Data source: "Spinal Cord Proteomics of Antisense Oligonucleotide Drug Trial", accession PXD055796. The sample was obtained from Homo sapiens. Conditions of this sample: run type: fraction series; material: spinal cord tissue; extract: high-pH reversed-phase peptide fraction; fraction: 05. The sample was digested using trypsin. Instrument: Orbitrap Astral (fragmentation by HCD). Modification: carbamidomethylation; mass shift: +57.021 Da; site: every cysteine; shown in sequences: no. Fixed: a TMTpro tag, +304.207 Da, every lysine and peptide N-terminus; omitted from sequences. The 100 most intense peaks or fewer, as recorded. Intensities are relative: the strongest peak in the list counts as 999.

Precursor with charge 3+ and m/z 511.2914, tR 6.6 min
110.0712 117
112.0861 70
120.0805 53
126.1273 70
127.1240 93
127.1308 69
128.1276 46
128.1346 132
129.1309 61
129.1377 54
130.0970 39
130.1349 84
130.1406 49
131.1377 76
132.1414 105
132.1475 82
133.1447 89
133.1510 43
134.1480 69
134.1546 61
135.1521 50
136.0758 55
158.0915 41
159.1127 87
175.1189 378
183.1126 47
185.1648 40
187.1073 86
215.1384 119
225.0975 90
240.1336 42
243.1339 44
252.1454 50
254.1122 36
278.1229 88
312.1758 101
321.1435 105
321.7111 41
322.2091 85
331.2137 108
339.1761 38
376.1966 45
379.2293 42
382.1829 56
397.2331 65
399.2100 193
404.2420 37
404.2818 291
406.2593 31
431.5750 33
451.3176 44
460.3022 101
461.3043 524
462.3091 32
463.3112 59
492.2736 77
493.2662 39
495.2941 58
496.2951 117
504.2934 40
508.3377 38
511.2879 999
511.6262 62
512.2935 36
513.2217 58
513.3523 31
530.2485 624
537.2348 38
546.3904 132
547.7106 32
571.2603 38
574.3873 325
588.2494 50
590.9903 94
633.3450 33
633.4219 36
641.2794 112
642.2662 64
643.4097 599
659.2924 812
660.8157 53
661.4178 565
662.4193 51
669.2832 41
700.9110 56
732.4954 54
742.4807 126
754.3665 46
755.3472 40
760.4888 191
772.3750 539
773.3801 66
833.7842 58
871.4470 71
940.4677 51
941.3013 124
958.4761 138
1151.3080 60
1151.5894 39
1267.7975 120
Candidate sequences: {"VGISVLEMSHR": "secure"}
PTMs: only the fixed ones; Calculated mass: 1530.8513 Da; Precursor mass error: +0.7 ppm; Cleavages seen: 10 of 10; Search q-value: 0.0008; Protein: Phosphoserine aminotransferase (PSAT1, Q9Y617); Position in protein: 35-45; Protein's organism: Homo sapiens
Assignments: 110.0712 imm(H), 112.0861 imm(R-NH3), 126.1273 reporter, 127.1240 reporter, 127.1308 reporter, 128.1276 reporter, 128.1346 reporter, 129.1309 reporter, 129.1377 reporter, 130.1349 reporter, 130.1406 reporter, 131.1377 reporter, 132.1414 reporter, 132.1475 reporter, 133.1447 reporter, 133.1510 reporter, 134.1480 reporter, 134.1546 reporter, 135.1521 reporter, 158.0915 y1-NH3+, 159.1127 SV-CO internal, 175.1189 y1+, 187.1073 SV internal, 215.1384 LE-CO internal, 225.0975 SH internal, 243.1339 LE internal, 312.1758 y2+, 321.1435 y5-H2O++, 382.1829 y3-NH3+, 399.2100 y3+, 404.2818 b1+, 461.3043 b2+, 462.3091 b2+ M+1, 511.2879 precursor+++, 511.6262 precursor+++ M+1, 513.2217 y4-NH3+, 530.2485 y4+, 546.3904 a3+, 574.3873 b3+, 633.4219 a4+, 641.2794 y5-H2O+, 642.2662 y5-NH3+, 643.4097 b4-H2O+, 659.2924 y5+, 661.4178 b4+, 662.4193 b4+ M+1, 732.4954 a5+, 742.4807 b5-H2O+, 754.3665 y6-H2O+, 755.3472 y6-NH3+, 760.4888 b5+, 772.3750 y6+, 773.3801 y6+ M+1, 871.4470 y7+, 940.4677 y8-H2O+, 958.4761 y8+